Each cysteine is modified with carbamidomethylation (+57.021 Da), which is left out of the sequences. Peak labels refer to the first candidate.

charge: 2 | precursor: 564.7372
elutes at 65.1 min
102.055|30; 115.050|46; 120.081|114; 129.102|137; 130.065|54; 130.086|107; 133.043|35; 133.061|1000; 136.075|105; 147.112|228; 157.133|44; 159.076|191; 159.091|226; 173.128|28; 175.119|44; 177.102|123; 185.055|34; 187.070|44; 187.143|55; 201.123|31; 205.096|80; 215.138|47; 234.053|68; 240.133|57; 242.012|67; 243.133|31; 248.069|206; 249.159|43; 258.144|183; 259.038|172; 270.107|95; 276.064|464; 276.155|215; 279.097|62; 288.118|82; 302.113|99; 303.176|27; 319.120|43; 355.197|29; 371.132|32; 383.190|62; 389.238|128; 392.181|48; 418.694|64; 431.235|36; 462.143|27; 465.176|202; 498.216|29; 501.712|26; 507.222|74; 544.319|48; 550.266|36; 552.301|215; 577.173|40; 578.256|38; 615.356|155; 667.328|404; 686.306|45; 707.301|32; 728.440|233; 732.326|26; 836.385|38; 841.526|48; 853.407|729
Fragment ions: {"Imm-E": 102.055, "y1-H2O": 129.102, "y1-NH3": 130.086, "Imm-C(cam)": 133.043, "Imm-Y": 136.075, "y1": 147.112, "Imm-W": 159.091, "internal-IE-CO": 215.138, "internal-IE": 243.133, "a2": 248.069, "y2-H2O": 258.144, "b2": 276.064, "y2": 276.155, "internal-DY": 279.097, "internal-WD": 302.113, "y3": 389.238, "internal-DYI": 392.181, "y6-NH3 2+": 418.694, "b3": 462.143, "internal-WDY": 465.176, "y7-H2O 2+": 498.216, "y7 2+": 507.222, "y4": 552.301, "b4": 577.173, "internal-WDYI": 578.256, "y5": 667.328, "y6-NH3": 836.385, "y6": 853.407}
ID: DCWDYIEK [confident, 99%]
Precursor mass error: +0.4 ppm | Share of listed intensity explained: 56% | Backbone bonds with an ion: 7 of 7 | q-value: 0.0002 | Neutral mass: 1127.460 Da | Stretches of unproven order: none

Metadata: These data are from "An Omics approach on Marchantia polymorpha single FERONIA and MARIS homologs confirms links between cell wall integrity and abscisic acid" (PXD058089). Organism of origin: Marchantia polymorpha. Protease: trypsin. Spectra were recorded on Q Exactive Plus using HCD fragmentation.